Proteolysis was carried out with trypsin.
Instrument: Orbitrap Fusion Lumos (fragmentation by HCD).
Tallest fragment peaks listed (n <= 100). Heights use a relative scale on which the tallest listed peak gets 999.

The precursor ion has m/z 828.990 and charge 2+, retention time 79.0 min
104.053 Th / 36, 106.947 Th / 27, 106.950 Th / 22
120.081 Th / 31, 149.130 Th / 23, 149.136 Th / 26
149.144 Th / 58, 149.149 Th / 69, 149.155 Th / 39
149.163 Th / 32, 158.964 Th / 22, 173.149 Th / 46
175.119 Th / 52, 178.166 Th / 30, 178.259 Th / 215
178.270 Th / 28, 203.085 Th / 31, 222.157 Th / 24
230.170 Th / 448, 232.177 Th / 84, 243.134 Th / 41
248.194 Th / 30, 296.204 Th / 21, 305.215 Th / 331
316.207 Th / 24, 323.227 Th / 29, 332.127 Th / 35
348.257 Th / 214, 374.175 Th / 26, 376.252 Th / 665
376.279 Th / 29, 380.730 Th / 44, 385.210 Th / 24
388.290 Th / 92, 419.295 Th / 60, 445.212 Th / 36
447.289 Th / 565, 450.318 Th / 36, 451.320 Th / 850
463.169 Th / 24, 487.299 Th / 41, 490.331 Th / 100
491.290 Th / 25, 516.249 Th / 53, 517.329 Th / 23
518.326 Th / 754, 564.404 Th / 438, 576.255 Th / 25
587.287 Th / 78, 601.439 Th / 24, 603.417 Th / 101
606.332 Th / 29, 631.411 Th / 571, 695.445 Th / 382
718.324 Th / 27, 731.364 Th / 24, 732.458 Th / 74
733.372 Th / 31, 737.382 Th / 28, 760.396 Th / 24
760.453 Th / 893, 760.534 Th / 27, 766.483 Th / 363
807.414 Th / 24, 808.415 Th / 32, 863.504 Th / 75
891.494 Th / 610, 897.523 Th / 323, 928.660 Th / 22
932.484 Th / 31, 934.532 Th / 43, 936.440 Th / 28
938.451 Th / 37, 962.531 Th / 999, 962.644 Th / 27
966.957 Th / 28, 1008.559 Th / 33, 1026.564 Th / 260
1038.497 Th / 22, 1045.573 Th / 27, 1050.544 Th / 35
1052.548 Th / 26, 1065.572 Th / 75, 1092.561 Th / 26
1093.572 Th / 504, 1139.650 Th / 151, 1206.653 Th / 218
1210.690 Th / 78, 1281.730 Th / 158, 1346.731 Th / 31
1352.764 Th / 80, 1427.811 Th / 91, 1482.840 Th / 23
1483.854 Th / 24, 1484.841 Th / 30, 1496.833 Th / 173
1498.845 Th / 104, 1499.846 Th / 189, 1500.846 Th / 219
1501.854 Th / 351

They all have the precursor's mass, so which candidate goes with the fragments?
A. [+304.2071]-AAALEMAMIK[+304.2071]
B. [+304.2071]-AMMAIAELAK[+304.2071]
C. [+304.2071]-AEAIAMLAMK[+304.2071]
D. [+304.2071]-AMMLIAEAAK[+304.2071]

A, i.e. [+304.2071]-AAALEMAMIK[+304.2071].

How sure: 99%
Peak assignments: 104.053 immonium M; 203.085 internal MA; 243.134 internal LE; 305.215 cleaved tag; 332.127 internal EMA; 348.257 a1; 374.175 internal LEM; 376.252 b1; 385.210 internal AALE; 419.295 a2; 445.212 internal ALEM; 447.289 b2; 451.320 y1; 463.169 internal EMAM; 490.331 a3; 518.326 b3; 564.404 y2; 603.417 a4; 631.411 b4; 695.445 y3; 732.458 a5; 760.453 b5; 766.483 y4; 863.504 a6; 891.494 b6; 897.523 y5; 934.532 a7; 962.531 b7; 1008.559 y6-H2O; 1026.564 y6; 1065.572 a8; 1093.572 b8; 1139.650 y7; 1206.653 b9; 1210.690 y8; 1281.730 y9